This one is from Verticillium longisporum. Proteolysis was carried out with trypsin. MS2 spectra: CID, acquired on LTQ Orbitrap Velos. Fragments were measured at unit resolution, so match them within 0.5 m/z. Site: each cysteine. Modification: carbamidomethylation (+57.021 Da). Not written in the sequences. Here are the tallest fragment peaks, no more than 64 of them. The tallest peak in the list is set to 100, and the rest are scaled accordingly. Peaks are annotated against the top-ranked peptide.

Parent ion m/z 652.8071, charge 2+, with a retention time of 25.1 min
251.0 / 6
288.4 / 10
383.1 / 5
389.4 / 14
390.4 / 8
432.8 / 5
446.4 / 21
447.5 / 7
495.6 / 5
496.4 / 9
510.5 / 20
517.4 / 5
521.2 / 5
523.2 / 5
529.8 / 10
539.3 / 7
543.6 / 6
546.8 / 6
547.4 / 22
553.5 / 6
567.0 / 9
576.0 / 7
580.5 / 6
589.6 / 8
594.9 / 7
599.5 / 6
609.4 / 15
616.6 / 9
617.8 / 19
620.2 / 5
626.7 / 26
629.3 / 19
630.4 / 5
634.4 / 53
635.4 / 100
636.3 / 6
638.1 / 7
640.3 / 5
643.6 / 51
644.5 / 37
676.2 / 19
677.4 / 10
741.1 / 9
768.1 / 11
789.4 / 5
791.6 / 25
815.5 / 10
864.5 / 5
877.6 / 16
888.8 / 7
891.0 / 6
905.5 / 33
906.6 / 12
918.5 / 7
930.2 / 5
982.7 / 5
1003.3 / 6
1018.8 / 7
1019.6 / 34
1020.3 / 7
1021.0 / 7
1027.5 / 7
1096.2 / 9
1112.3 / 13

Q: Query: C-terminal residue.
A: Arginine, R.

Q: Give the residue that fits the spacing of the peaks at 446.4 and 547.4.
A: Observed 101.0, residue mass 101.0, matched to threonine (T).

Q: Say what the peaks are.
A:
288.4,y2
389.4,y3
446.4,y4
447.5,y4 M+1
496.4,b5-H2O
510.5,y9++
547.4,y5
567.0,y10++
629.3,b6
630.4,b6 M+1
643.6,p-H2O++
791.6,y7
905.5,y8
906.6,y8 M+1
1019.6,y9

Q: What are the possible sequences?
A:
#1 DGLNNDETGTLR (99%)

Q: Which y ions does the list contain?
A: y2, y3, y4, y5, y7, y8, y9 and y10.

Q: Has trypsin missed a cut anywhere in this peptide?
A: None were missed.